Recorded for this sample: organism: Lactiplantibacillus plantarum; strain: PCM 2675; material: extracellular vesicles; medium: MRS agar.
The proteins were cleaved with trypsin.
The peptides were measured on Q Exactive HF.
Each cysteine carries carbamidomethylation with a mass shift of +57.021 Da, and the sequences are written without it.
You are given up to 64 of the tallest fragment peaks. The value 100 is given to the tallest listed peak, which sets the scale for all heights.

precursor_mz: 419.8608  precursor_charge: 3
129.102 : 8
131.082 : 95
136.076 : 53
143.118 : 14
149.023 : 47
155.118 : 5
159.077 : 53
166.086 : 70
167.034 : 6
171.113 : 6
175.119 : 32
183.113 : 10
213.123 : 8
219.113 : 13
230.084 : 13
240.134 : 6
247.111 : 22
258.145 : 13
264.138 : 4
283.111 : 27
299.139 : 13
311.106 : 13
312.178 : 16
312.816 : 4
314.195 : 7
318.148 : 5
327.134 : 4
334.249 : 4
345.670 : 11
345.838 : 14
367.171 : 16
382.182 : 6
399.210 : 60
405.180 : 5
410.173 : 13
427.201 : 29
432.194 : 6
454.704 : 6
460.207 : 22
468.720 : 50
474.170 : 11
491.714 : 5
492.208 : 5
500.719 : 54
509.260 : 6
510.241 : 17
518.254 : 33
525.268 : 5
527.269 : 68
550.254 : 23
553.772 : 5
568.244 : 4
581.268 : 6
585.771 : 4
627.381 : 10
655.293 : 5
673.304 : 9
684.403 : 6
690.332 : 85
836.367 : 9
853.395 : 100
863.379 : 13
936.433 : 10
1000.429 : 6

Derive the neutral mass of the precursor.
1256.561 Da, the result of (m/z minus 1.00728) times 3.

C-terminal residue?
The residue is arginine (R).

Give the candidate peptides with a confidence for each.
SAVM(+15.99)YYQSHR
Chance of being right: 0.99
Alternative assignments: none

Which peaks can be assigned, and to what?
- a2, 131.082
- Imm-Y, 136.076
- AV-CO internal, 143.118
- b2, 159.077
- AV internal, 171.113
- y1, 175.119
- b3-H2O, 240.134
- VM(+15.99) internal, 247.111
- b3, 258.145
- y4(2+), 264.138
- M(+15.99)Y-CO internal, 283.111
- YY-CO internal, 299.139
- M(+15.99)Y internal, 311.106
- y2, 312.178
- AVM(+15.99) internal, 318.148
- YY internal, 327.134
- y5(2+), 345.670
- y8(3+), 367.171
- y3-NH3, 382.182
- y3, 399.210
- b4, 405.180
- VM(+15.99)Y internal, 410.173
- y6(2+), 427.201
- y7-CH4SO(2+), 468.720
- M(+15.99)YY internal, 474.170
- y7-H2O(2+), 491.714
- y7-NH3(2+), 492.208
- y7(2+), 500.719
- y4-H2O, 509.260
- y4-NH3, 510.241
- y8-CH4SO(2+), 518.254
- y4, 527.269
- y8(2+), 550.254
- y9-CH4SO(2+), 553.772
- b5, 568.244
- y9(2+), 585.771
- y5-NH3, 673.304
- y5, 690.332
- y6-NH3, 836.367
- y6, 853.395
- y7-CH4SO, 936.433
- y7, 1000.429